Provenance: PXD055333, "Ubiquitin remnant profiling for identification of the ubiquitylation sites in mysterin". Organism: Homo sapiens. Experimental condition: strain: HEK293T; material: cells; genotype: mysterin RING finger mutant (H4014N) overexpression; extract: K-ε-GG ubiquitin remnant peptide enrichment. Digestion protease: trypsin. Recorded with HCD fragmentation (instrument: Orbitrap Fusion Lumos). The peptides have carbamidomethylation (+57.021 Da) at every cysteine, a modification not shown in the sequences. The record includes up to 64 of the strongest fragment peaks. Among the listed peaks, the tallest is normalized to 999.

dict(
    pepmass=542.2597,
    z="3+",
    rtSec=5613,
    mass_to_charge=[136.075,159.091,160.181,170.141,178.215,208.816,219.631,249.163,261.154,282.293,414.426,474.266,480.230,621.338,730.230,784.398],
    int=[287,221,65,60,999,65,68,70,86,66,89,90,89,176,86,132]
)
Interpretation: YFGGMVWYFVNNK [probable]
Modifications: none
Formula: C80H105N17O18S
Calculated mass: 1623.7544 Da
Share of listed intensity explained: 37%
Cleavages seen: 4 of 12
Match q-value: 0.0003
From protein: Small ribosomal subunit protein mS22 (MRPS22, P82650)
Residues: 267-279
Fragment matches: Y immonium 136.075 | W immonium 159.091 | y5 621.338 | y6 784.398 | y4 474.266 | y2 261.154